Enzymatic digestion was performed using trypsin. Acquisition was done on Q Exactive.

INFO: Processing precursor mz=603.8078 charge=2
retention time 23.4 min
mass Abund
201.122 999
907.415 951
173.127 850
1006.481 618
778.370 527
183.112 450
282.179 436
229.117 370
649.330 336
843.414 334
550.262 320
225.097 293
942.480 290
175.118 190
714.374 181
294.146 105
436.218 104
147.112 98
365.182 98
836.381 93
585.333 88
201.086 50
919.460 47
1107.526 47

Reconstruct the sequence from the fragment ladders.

For precursor m/z 603.8078 and charge 2+: neutral mass 1205.601 Da.

Here is the y series, read from the C-terminus and starting from water plus a proton (19.018):
y1 147.112: +128.094 = K
y2 294.146: +147.034 = M(+15.99)
y3 365.182: +71.036 = A
y4 436.218: +71.036 = A
y5 550.262: +114.044 = N
y6 649.330: +99.068 = V
y7 778.370: +129.040 = E
y8 907.415: +129.045 = E
y9 1006.481: +99.066 = V
y10 1107.526: +101.045 = T
Last y -> MH+ (whole peptide): 99.08 = V

It matches VTVEEVNAAM(+15.99)K, which is 1205.596 Da by calculation.

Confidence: almost certain
Labelled peaks: 147.112 [y1+]; 294.146 [y2+]; 365.182 [y3+]; 436.218 [y4+]; 550.262 [y5+]; 649.330 [y6+]; 778.370 [y7+]; 907.415 [y8+]; 1006.481 [y9+]; 1107.526 [y10+]; 201.122 [b2+]; 585.333 [y6-CH4SO+]; 714.374 [y7-CH4SO+]; 843.414 [y8-CH4SO+]; 942.480 [y9-CH4SO+]; 183.112 [b2-H2O+]; 282.179 [b3-H2O+]; 173.127 [a2+]; 229.117 [int(VE)]